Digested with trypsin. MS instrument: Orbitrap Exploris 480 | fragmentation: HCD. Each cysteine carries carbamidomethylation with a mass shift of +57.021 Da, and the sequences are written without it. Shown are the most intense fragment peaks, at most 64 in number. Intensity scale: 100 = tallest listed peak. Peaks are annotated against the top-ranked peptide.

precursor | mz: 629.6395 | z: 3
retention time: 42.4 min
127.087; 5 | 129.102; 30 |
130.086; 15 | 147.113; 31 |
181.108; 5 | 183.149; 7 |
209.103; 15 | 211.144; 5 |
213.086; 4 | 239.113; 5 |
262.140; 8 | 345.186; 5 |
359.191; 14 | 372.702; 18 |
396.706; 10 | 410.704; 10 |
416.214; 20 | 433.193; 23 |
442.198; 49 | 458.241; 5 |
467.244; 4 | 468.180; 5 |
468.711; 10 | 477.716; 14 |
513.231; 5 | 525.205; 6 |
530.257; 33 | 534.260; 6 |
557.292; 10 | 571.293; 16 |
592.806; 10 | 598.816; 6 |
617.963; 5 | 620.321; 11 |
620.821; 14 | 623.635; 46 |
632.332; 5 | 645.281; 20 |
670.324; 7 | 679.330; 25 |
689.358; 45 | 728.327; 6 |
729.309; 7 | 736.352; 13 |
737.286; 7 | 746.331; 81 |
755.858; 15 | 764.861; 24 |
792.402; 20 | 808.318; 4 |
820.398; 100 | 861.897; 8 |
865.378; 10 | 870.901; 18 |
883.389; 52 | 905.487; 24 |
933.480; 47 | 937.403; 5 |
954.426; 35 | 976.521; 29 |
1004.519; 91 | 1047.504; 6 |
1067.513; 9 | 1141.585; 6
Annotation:
y1	147.11
y2	262.14
y3	359.19
y4	416.21
y5	530.26
y6	645.28
y7	746.33
y8	883.39
y8^2	442.20
y9	954.43
y9^2	477.72
y10	1067.51
y10^2	534.26
b3	345.19
b6	632.33
b7	689.36
b8	820.40
b8^2	410.70
b9	933.48
b9^2	467.24
b10	1004.52
b11	1141.59
b11^2	571.29
b13^2	679.33
b14^2	736.35
b15^2	764.86
b17^2	870.90
y1-18	129.10
y1-17	130.09
y5-17	513.23
y7-18	728.33
y7-17	729.31
y8-18	865.38
y8-18^2	433.19
y9-17	937.40
y9-18^2	468.71
b9-18^2	458.24
b13-18^2	670.32
b15-18^2	755.86
b17-18^2	861.90
a8	792.40
a9	905.49
a10	976.52
precursor-18^3	623.64
int AH-28	181.11
int AH	209.10
int PD	213.09
int HT	239.11
int HTDN	468.18
Rank 1: STRSVTGMLAHTDNGPDK, probability 99%
Molecular formula: C76H127N25O29S
Theoretical neutral mass: 1885.8952 Da
Matched intensity: 90%
Residues whose order the peaks leave open: S1-R3, S4-T6